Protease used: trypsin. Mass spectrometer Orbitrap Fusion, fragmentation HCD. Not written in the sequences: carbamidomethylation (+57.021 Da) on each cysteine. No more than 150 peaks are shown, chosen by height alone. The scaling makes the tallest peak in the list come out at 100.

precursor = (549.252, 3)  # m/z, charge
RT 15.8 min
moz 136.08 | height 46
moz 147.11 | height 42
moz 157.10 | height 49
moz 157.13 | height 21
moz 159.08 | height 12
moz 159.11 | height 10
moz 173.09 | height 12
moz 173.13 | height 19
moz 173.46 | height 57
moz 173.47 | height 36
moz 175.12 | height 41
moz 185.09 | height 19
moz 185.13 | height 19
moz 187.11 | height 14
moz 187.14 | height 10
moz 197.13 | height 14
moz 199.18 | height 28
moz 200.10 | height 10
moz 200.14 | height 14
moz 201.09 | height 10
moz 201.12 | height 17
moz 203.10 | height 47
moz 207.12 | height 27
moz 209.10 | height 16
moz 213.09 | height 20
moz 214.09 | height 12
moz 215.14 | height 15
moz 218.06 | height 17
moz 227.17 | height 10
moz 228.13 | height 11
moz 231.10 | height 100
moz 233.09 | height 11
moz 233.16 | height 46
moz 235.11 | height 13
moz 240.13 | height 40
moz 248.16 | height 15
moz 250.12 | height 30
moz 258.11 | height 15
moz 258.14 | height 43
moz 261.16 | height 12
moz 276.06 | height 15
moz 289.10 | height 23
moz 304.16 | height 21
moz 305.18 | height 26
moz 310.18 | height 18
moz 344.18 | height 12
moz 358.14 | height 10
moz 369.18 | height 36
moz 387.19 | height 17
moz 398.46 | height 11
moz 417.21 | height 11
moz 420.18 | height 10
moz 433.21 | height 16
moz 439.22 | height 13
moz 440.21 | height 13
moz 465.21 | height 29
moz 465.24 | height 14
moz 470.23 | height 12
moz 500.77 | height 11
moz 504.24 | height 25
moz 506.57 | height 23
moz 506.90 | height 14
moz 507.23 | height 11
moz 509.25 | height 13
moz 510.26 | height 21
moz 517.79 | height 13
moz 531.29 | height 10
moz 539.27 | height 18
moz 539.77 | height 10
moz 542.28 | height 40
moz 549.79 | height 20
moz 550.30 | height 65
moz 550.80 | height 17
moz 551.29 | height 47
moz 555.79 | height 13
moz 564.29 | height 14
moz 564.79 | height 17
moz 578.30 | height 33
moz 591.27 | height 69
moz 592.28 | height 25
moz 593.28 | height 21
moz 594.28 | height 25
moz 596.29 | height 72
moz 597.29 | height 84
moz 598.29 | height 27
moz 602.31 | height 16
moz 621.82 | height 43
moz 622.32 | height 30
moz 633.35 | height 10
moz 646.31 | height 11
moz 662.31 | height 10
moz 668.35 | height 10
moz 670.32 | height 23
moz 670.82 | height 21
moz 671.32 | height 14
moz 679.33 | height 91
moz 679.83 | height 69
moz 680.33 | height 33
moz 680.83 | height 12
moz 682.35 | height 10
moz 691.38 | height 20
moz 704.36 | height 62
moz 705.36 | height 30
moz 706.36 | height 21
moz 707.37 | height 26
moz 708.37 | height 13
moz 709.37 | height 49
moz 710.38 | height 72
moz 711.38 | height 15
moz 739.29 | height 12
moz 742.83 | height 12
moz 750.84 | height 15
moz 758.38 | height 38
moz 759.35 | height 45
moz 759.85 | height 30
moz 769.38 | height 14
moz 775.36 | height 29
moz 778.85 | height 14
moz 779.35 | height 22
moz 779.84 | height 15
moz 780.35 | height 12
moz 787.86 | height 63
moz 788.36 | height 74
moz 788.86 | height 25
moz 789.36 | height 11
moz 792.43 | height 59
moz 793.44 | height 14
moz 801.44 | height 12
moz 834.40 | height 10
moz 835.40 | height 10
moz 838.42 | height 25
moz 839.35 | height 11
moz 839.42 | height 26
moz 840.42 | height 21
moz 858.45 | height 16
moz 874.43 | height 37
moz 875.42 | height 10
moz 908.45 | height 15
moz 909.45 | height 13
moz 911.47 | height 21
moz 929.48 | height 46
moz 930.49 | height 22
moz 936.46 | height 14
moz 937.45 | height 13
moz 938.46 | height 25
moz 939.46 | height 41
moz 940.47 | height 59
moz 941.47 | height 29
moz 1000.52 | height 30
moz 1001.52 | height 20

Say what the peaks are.
* 147.11 = y1+
* 248.16 = y2+
* 305.18 = y3+
* 465.21 = y4+
* 578.30 = y5+
* 691.38 = y6+
* 792.43 = y7+
* 929.48 = y8+
* 465.24 = y8++
* 1000.52 = y9+
* 500.77 = y9++
* 564.79 = y10++
* 621.82 = y11++
* 679.33 = y12++
* 759.35 = y13++
* 506.57 = y13+++
* 787.86 = y14++
* 289.10 = b3+
* 591.27 = b11++
* 555.79 = y10-H2O++
* 670.32 = y12-H2O++
* 778.85 = y14-H2O++
* 779.35 = y14-NH3++
* 358.14 = int. DNQ
* 506.90 = y13+++ M+1
* 507.23 = y13+++ M+2
* 622.32 = y11++ M+1
* 670.82 = y12-H2O++ M+1
* 671.32 = y12-H2O++ M+2
* 679.83 = y12++ M+1
* 680.33 = y12++ M+2
* 680.83 = y12++ M+3
* 759.85 = y13++ M+1
* 779.84 = y14-NH3++ M+1
* 780.35 = y14-NH3++ M+2
* 788.36 = y14++ M+1
* 788.86 = y14++ M+2
* 789.36 = y14++ M+3
* 793.44 = y7+ M+1
* 930.49 = y8+ M+1
* 1001.52 = y9+ M+1

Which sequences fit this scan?
1. AGCDNQAHTLLCGTK: 99%